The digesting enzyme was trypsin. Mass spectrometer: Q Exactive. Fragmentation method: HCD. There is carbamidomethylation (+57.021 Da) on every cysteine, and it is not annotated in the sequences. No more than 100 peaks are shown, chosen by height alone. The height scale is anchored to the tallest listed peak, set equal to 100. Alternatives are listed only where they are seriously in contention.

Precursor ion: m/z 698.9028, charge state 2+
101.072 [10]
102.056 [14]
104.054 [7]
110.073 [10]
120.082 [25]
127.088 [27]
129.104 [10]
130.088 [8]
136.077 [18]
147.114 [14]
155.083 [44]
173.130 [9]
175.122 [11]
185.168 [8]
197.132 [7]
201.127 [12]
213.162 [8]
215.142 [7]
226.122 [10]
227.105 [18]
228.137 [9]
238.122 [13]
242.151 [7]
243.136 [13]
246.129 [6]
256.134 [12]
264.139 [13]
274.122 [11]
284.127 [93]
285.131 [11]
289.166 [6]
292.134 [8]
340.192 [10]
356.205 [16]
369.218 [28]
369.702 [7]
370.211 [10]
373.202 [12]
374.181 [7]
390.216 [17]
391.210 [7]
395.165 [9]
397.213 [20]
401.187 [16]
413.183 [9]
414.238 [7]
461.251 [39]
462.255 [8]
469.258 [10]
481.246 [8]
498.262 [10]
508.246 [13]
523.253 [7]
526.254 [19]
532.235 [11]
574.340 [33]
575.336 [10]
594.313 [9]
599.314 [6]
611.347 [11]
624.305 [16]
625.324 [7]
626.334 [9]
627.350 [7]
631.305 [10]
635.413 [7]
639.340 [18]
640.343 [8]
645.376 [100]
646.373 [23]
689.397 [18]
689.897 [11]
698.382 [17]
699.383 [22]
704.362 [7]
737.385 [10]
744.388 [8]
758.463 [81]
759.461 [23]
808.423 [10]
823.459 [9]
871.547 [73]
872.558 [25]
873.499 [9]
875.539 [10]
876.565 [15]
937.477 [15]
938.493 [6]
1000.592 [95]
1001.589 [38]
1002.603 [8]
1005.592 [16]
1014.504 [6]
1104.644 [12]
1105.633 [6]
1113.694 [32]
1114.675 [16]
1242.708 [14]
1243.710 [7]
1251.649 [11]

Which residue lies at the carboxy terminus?
R = arginine.

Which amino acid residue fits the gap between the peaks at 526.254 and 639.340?
Taking the difference yields 113.086, in agreement with leucine or isoleucine (L/I), residue mass 113.084.

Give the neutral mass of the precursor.
Taking the proton mass 1.00728 off the m/z and then multiplying by 2 gives 1395.791 Da.

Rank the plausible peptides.
GPEIELIAIATGGR [confident, 99%]

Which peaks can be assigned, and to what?
175.122 (y1) | 289.166 (y3) | 390.216 (y4) | 461.251 (y5) | 574.340 (y6) | 645.376 (y7) | 758.463 (y8) | 871.547 (y9) | 1000.592 (y10) | 1113.694 (y11) | 1242.708 (y12) | 155.083 (b2) | 284.127 (b3) | 397.213 (b4) | 526.254 (b5) | 639.340 (b6) | 823.459 (b8) | 508.246 (b5-H2O) | 127.088 (a2) | 256.134 (a3) | 369.218 (a4) | 498.262 (a5) | 611.347 (a6) | 215.142 (int. EI-CO) | 227.105 (int. PE) | 243.136 (int. EI) | 340.192 (int. PEI) | 102.056 (immonium E) | 285.131 (b3 13C) | 462.255 (y5 13C) | 640.343 (b6 13C) | 759.461 (y8 13C) | 872.558 (y9 13C) | 1001.589 (y10 13C) | 1243.710 (y12 13C)